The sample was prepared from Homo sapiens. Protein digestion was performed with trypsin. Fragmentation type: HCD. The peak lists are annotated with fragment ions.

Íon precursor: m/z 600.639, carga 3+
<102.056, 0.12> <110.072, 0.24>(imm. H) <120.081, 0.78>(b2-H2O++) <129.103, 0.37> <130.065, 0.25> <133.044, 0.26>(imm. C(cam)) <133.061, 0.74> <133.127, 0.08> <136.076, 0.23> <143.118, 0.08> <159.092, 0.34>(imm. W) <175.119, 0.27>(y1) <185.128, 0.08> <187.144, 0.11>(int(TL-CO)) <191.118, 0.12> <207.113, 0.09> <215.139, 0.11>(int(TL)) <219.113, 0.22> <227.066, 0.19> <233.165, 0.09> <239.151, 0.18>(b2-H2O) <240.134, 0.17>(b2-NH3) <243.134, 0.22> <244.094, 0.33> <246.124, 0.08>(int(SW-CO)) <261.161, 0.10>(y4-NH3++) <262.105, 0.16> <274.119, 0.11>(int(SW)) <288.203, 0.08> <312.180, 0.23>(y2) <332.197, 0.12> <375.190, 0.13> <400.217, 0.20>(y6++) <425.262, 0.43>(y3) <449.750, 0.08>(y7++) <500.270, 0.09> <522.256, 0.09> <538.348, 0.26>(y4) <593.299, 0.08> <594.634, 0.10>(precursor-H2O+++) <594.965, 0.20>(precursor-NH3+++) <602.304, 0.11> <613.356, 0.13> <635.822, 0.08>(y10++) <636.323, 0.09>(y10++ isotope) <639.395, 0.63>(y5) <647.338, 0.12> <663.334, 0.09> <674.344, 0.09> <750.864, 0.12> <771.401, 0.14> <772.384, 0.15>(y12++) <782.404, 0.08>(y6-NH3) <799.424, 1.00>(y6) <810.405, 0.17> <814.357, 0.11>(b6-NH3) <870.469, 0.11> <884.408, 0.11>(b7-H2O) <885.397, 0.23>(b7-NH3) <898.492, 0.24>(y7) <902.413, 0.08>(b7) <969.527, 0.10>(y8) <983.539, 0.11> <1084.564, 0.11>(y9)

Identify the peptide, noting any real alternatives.
QKSWWDAVC(cam)TLIHR
Match confidence: near certain

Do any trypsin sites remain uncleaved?
1 skipped, after K2.

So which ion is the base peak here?
The peak at m/z 799.424 is the ion y6, which here means the last 6 residues (CTLIHR), charge 1+.

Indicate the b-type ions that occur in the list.
b7.

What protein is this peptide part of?
RANBP2-like and GRIP domain-containing protein 1 (RGPD1, P0DJD0), residues 520 to 533; it is shared, with other genes numbering 6.